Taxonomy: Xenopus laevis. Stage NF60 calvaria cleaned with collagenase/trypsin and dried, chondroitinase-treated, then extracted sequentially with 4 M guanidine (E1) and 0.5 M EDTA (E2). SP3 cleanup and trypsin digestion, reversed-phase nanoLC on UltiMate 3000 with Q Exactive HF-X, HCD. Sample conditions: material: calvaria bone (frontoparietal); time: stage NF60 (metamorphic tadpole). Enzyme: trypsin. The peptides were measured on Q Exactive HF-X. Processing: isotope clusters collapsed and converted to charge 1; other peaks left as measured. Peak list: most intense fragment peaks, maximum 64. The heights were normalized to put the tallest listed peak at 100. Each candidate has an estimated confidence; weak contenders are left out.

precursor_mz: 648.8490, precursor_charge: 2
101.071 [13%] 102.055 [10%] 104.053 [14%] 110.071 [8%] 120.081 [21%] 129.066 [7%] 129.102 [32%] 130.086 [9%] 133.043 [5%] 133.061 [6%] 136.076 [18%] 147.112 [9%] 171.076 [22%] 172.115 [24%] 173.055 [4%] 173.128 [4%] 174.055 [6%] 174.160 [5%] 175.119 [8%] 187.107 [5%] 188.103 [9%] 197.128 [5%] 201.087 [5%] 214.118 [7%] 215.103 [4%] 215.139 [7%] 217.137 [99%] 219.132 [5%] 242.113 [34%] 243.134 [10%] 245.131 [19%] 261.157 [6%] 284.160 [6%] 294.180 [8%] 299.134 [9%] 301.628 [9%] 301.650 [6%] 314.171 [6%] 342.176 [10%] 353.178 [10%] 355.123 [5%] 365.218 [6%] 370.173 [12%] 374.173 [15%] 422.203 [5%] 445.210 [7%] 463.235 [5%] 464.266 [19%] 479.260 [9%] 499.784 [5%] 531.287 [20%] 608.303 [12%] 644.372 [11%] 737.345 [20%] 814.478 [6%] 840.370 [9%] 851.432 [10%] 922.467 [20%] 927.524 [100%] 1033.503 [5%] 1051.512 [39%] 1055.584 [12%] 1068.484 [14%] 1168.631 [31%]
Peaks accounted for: y1 = 175.119; y5 = 531.287; y6 = 644.372; y8 = 814.478; y9 = 927.524; y9++ = 464.266; y10++ = 499.784; y11 = 1055.584; y12 = 1168.631; b2 = 129.066; b3 = 242.113; b4 = 299.134; b5 = 370.173; a2 = 101.071; a3 = 214.118; a5 = 342.176; internal P[Oxidation]GL = 284.160; immonium E = 102.055
Proposed sequence: GAP[Oxidation]GAP[Oxidation]GLLGELGR
Chance of being right: 0.90
Not ruled out: nothing close
Modified residues: oxidation on P3 and oxidation on P6
Calculated monoisotopic mass: 1295.6834 Da
Mass error: +0.1 ppm
Matched intensity: 36%
Bonds covered: 8 of 13
Precursor neutral mass: 1295.683 Da
Order taken from the database: G1-A2, G7-L8, G10-G13